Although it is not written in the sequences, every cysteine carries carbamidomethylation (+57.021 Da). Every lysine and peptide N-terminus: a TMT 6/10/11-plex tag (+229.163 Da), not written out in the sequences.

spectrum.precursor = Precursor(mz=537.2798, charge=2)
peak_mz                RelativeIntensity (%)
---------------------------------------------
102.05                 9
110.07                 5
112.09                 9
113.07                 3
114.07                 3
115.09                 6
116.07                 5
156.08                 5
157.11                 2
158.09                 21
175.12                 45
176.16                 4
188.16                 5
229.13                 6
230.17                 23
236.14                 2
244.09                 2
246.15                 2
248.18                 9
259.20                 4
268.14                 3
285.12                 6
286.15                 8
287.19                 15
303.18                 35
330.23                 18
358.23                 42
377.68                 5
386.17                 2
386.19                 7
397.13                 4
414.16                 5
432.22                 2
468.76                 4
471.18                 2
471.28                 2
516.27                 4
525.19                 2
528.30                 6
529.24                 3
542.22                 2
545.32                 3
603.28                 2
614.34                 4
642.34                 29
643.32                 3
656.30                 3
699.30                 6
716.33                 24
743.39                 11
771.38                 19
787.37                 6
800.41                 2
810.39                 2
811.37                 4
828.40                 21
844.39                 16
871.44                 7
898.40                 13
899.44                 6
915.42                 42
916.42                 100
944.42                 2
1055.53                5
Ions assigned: 175.12 y1 | 246.15 y2 | 303.18 y3 | 432.22 y4 | 603.28 y6 | 716.33 y7 | 787.37 y8 | 287.19 b1 | 358.23 b2 | 471.28 b3 | 528.30 b4 | 642.34 b5 | 771.38 b6 | 828.40 b7 | 899.44 b8 | 157.11 y1-H2O | 158.09 y1-NH3 | 229.13 y2-NH3 | 286.15 y3-NH3 | 529.24 y5-NH3 | 699.30 y7-NH3 | 810.39 b7-H2O | 811.37 b7-NH3 | 259.20 a1 | 330.23 a2 | 614.34 a5 | 743.39 a6 | 800.41 a7 | 871.44 a8 | 244.09 int NE | 285.12 int P[Oxidation]GN | 414.16 int P[Oxidation]GNE | 471.18 int P[Oxidation]GNEG | 542.22 int P[Oxidation]GNEGA | 102.05 imm. E | 112.09 imm. R-NH3 | 230.17 whole tag
Matches:
  GAP[Oxidation]GNEGAR (probable)
Mass error: -1.3 ppm; Explained intensity: 61%; Protein: Uncharacterized protein (NEMVEDRAFT_v1g204742, A7S046); Organism: Nematostella vectensis; Neutral mass: 1072.545 Da; Order taken from the database: none

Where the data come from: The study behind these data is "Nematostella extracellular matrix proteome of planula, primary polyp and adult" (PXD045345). The sample was prepared from Nematostella vectensis. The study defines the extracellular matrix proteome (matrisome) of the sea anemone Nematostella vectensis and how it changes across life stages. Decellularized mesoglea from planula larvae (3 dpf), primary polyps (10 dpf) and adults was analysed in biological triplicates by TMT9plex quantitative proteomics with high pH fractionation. Experimental condition: material: decellularized mesoglea (extracellular matrix). The protease here was trypsin. Instrument | Q Exactive.